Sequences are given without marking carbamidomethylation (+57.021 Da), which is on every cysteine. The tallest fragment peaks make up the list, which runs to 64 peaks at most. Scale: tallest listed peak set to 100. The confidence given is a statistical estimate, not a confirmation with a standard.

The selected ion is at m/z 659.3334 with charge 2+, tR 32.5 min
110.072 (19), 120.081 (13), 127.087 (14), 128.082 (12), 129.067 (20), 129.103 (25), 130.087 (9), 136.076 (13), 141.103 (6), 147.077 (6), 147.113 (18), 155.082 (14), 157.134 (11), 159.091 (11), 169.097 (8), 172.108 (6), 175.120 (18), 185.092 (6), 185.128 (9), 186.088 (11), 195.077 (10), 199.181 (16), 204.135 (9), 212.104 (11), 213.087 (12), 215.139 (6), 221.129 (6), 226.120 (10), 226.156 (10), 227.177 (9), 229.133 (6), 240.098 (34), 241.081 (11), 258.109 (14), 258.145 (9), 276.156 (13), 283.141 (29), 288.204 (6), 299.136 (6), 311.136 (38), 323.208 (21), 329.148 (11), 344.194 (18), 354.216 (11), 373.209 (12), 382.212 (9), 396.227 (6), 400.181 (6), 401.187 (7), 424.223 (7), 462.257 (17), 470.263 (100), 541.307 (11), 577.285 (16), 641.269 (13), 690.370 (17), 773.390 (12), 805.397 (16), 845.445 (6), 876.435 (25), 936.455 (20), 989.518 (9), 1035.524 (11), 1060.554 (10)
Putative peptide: GPQVYTMAPPKE, probability 99%
Modified residues: none
Elemental formula: C59H92N14O18S
Precursor mass error: +6.7 ppm
Cleavages seen: 7 of 11
Observed mass: 1316.652 Da
Order not shown by the fragments: G1-P2, T6-A8, K11-E12
What each peak is:
110.072 19 none
120.081 13 none
127.087 14 a2
128.082 12 none
129.067 20 none
129.103 25 none
130.087 9 none
136.076 13 Y immonium
141.103 6 none
147.077 6 none
147.113 18 none
155.082 14 b2
157.134 11 none
159.091 11 none
169.097 8 none
172.108 6 none
175.120 18 none
185.092 6 none
185.128 9 none
186.088 11 none
195.077 10 none
199.181 16 none
204.135 9 none
212.104 11 none
213.087 12 none
215.139 6 none
221.129 6 none
226.120 10 none
226.156 10 none
227.177 9 none
229.133 6 none
240.098 34 none
241.081 11 none
258.109 14 none
258.145 9 y2-H2O
276.156 13 y2
283.141 29 b3
288.204 6 none
299.136 6 none
311.136 38 none
323.208 21 PPK internal
329.148 11 none
344.194 18 none
354.216 11 a4
373.209 12 y3
382.212 9 b4
396.227 6 none
400.181 6 none
401.187 7 TMAP internal
424.223 7 none
462.257 17 none
470.263 100 y4
541.307 11 none
577.285 16 none
641.269 13 none
690.370 17 none
773.390 12 y7
805.397 16 none
845.445 6 none
876.435 25 none
936.455 20 y8
989.518 9 none
1035.524 11 y9
1060.554 10 none

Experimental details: Organism(s): Homo sapiens. The proteins underwent trypsin digestion. Fragment spectra were generated by HCD and measured on Q Exactive.